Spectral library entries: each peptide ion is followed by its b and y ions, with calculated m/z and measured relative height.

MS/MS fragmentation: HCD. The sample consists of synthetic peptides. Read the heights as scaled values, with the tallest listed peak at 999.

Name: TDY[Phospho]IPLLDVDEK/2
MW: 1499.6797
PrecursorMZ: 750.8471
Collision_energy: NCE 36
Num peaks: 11
147.113 150 y1
217.082 330 b2
276.155 110 y2
391.182 60 y3
460.112 999 b3
490.251 100 y4
573.196 30 b4
605.278 170 y5
718.362 160 y6
928.499 659 y8
1041.583 50 y9

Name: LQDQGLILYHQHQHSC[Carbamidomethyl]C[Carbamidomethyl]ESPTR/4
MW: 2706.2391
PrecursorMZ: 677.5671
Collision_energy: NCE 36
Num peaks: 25
175.119 490 y1
242.150 559 b2
357.177 140 b3
373.219 300 y3
460.251 679 y4
555.232 310 y13³⁺
567.227 150 y9²⁺
589.294 200 y5
647.281 150 y15³⁺
684.976 160 y16³⁺
699.786 170 y11²⁺
749.325 310 y6
763.815 240 y12²⁺
779.016 200 b19³⁺
832.344 729 y13²⁺
909.355 370 y7
913.876 739 y14²⁺
970.418 869 y15²⁺
996.387 999 y8
1026.960 539 y16²⁺
1112.013 250 y18²⁺
1133.446 719 y9
1261.505 340 y10
1398.564 450 y11
1526.622 170 y12

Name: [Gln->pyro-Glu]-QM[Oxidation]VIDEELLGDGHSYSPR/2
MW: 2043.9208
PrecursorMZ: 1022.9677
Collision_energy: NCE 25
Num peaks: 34
175.119 20 y1
259.075 70 b2
272.172 210 y2
358.143 310 b3
359.204 270 y3
471.227 400 b4
488.218 10 y9²⁺
522.267 150 y4
544.760 10 y10²⁺
586.254 210 b5
601.302 40 y11²⁺
609.299 260 y5
665.823 50 y12²⁺
715.297 230 b6
730.344 260 y13²⁺
746.358 80 y6
787.858 180 y14²⁺
803.379 340 y7
844.339 400 b7
893.934 50 y16²⁺
918.406 140 y8
957.423 250 b8
975.428 999 y9
1070.507 70 b9
1088.512 410 y10
1127.529 10 b10
1201.596 190 y11
1330.639 100 y12
1436.636 60 b13
1459.681 70 y13
1523.668 30 b14
1574.708 120 y14
1686.732 50 b15
1773.764 40 b16

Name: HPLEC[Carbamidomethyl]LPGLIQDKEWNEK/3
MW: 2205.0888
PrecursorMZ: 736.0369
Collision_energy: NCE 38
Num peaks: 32
147.113 260 y1
235.119 999 b2
276.155 160 y2
319.142 60 b5²⁺
348.203 100 b3
375.684 40 b6²⁺
390.198 290 y3
417.211 50 y6²⁺
424.210 10 b7²⁺
452.721 30 b8²⁺
474.725 10 y7²⁺
477.246 180 b4
538.754 20 y8²⁺
576.278 440 y4
595.296 80 y9²⁺
637.276 360 b5
651.838 10 y10²⁺
680.349 50 y11²⁺
705.320 340 y5
728.875 150 y12²⁺
750.360 549 b6
833.415 260 y6
865.433 10 y14²⁺
904.435 440 b8
948.442 280 y7
1017.519 250 b9
1076.501 180 y8
1130.603 60 b10
1189.585 150 y9
1302.669 20 y10
1359.690 40 y11
1456.743 140 y12

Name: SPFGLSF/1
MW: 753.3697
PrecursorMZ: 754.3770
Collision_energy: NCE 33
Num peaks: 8
166.086 150 y1
185.092 300 b2
253.118 230 y2
332.160 300 b3
389.182 999 b4
502.266 450 b5
589.298 110 b6
667.345 130 y6

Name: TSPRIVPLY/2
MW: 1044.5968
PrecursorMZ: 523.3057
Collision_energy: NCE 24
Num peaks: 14
182.081 759 y1
189.087 170 b2
295.165 110 y2
327.700 60 b6²⁺
376.227 629 b7²⁺
392.218 909 y3
429.266 190 y7²⁺
432.769 390 b8²⁺
442.241 10 b4
491.286 30 y4
555.325 30 b5
654.393 999 b6
857.524 220 y7
864.530 699 b8